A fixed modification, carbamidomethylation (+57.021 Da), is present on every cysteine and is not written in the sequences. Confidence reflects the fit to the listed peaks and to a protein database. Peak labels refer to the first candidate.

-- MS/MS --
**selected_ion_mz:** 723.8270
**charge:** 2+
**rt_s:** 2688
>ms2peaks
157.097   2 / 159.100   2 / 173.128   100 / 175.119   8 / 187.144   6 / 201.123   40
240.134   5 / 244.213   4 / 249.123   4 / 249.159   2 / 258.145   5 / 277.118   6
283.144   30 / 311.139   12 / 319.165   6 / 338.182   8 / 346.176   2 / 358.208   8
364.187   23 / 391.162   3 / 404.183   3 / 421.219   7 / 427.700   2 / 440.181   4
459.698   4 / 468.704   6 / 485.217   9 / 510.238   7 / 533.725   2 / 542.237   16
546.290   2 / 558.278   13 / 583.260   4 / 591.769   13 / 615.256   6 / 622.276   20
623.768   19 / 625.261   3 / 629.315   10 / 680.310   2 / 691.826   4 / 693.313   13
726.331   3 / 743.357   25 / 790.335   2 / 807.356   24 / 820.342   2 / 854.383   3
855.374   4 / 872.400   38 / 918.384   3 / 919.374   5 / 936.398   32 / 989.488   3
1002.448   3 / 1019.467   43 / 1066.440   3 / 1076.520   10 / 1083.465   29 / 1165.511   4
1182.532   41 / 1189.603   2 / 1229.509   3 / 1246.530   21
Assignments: y(1) +R (175.119), y(2) +Y (338.182), y(3) +M[+15.9949] (485.217), y(4) +H (622.276), y(5) +A (693.313), y(6) +N (807.356), y(6)++ (404.183), y(7) +E (936.398), y(7)++ (468.704), y(8) +F (1083.465), y(8)++ (542.237), y(9) +Y (1246.530), y(9)++ (623.768), y(10)++ +I (680.310), b(2) +SI (201.123), b(3) +Y (364.187), y(3)-CH4SO (421.219), y(4)-CH4SO (558.278), y(5)-CH4SO (629.315), y(6)-CH4SO (743.357), y(6)-NH3 (790.335), y(7)-CH4SO (872.400), y(7)-H2O (918.384), y(7)-NH3 (919.374), y(7)-H2O++ (459.698), y(8)-CH4SO (1019.467), y(8)-NH3 (1066.440), y(8)-CH4SO++ (510.238), y(8)-NH3++ (533.725), y(9)-CH4SO (1182.532), y(9)-NH3 (1229.509), y(9)-CH4SO++ (591.769), y(9)-NH3++ (615.256), b(3)-H2O (346.176), a(2) (173.128), p-CH4SO++ (691.826), internal-FE-CO (249.123), internal-FE (277.118), internal-YF-CO (283.144), internal-YF (311.139), internal-FEN (391.162), internal-YFE (440.181)
Putative peptide: SIYFENAHM[+15.9949]YR (0.99)
Modifications: oxidation on M9
Calculated monoisotopic mass: 1445.6398 Da
Mass error: -0.2 ppm
Intensity explained: 89%
Bond coverage: 10 of 10
Order taken from the database: none

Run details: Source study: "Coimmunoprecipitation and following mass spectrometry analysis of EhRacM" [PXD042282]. organism=Entamoeba histolytica HM-1:IMSS. The sample: strain: HM-1:IMSS; material: trophozoites; genotype: empty vector (pEhEx-HA mock); treatment: DSP crosslinking; medium: BIS medium; extract: anti-HA co-immunoprecipitation eluate. The digestion used trypsin. The measurements were made on Orbitrap Fusion Lumos.